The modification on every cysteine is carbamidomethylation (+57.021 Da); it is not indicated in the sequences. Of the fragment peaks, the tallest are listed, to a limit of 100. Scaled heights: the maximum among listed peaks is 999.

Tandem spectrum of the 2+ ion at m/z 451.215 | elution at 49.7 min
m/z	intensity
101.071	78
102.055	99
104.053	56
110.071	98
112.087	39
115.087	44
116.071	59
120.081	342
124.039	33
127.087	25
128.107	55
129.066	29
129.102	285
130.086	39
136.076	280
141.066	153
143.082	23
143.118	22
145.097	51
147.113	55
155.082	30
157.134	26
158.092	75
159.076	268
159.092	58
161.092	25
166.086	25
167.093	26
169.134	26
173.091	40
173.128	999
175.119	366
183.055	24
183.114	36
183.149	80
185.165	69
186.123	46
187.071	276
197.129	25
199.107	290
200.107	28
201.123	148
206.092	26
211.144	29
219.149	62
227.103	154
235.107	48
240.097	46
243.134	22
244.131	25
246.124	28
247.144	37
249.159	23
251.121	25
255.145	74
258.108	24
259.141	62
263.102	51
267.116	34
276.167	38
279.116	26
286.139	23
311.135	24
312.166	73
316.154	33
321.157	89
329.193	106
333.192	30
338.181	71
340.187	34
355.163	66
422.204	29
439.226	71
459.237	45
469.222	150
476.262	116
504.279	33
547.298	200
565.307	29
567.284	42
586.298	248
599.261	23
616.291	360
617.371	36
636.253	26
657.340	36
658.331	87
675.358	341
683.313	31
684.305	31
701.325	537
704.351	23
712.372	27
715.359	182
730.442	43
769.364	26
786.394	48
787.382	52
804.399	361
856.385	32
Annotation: y1 +R 175.119, y2 +Y 338.181, y3 +M 469.222, y4 +F 616.291, y5 +V 715.359, b2 +GE 187.071, b3 +V 286.139, y1-17 158.092, y2-17 321.157, y4-17 599.261, a2 159.076, immonium E 102.055, immonium M 104.053, immonium R-17 112.087, immonium F 120.081, immonium Y 136.076
Candidates, best first:
1. GEVFMYR, 99%
Modifications: none; Monoisotopic mass: 900.4164 Da; Protein: DNA ligase (ligA, Q1LNG5); Position in protein: 220-226; Organism: Cupriavidus metallidurans; Precursor neutral mass: 900.415 Da

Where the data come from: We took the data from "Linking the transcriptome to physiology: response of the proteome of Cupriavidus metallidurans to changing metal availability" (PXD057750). Biological source: Cupriavidus metallidurans CH34. Cupriavidus metallidurans CH34 and its plasmid-free derivative AE104 were challenged with a toxic metal mix or starved of metals with EDTA and compared with untreated controls. Label-free bottom-up proteomics measured the proteome changes after 3 hours (1.5 cell duplications), in soluble and membrane fractions. Recorded for this sample: medium: Tris-buffered mineral salt medium with sodium gluconate. Proteolysis was carried out with trypsin. Acquisition: HCD on Orbitrap Exploris 480.